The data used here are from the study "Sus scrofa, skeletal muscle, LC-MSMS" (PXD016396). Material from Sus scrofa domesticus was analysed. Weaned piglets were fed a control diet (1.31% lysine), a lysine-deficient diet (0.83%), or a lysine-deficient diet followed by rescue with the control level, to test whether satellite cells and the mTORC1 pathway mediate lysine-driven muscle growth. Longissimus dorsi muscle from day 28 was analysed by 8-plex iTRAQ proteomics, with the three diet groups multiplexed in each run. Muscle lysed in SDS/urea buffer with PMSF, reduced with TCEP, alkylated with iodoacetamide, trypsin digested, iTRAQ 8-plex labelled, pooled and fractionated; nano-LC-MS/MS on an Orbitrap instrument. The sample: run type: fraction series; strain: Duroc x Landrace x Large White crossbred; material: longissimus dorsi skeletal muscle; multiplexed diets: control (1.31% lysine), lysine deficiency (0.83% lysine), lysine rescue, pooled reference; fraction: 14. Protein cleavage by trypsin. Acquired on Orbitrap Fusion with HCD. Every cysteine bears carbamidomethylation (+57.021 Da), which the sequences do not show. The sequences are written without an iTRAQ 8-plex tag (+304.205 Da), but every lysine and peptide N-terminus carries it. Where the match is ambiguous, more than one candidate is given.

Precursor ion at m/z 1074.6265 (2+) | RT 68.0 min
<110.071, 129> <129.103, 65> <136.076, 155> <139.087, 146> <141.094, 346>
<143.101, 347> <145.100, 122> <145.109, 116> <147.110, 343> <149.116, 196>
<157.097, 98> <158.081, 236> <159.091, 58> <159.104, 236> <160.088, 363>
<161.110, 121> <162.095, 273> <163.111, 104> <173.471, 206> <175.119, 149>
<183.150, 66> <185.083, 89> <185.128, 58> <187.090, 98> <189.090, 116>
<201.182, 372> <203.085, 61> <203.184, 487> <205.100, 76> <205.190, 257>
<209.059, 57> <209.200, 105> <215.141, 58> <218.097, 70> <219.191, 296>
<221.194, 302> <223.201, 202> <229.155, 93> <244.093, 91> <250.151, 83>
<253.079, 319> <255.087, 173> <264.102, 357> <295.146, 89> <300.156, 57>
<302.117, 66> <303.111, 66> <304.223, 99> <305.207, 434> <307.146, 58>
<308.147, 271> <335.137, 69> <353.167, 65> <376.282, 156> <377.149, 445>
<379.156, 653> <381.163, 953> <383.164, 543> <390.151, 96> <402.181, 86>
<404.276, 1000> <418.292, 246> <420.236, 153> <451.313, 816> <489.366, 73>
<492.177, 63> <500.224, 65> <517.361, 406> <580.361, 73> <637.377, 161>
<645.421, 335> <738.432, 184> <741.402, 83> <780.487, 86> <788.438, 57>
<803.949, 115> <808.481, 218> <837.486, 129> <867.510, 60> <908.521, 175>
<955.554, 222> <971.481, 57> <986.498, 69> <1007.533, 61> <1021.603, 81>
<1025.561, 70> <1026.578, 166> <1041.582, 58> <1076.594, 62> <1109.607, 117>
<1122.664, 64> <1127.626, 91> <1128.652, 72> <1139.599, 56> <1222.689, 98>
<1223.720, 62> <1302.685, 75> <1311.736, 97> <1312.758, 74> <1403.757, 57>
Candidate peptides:
* VIQYFATIAVTGEK 0.99
Elemental formula: C86[13C]14H162N22[15N]2O27; Calculated monoisotopic mass: 2147.2452 Da; Backbone bonds with an ion: 13 of 13; Stretches of unproven order: none
Assigned peaks: 136.076 [imm. Y], 376.282 [a1], 404.276 [b1], 451.313 [y1], 489.366 [a2], 517.361 [b2], 580.361 [y2], 637.377 [y3], 645.421 [b3], 738.432 [y4], 780.487 [a4], 808.481 [b4], 837.486 [y5], 908.521 [y6], 955.554 [b5], 1021.603 [y7], 1026.578 [b6], 1109.607 [b7-H2O], 1122.664 [y8], 1127.626 [b7], 1222.689 [b8-H2O], 1223.720 [b8-NH3], 1311.736 [b9]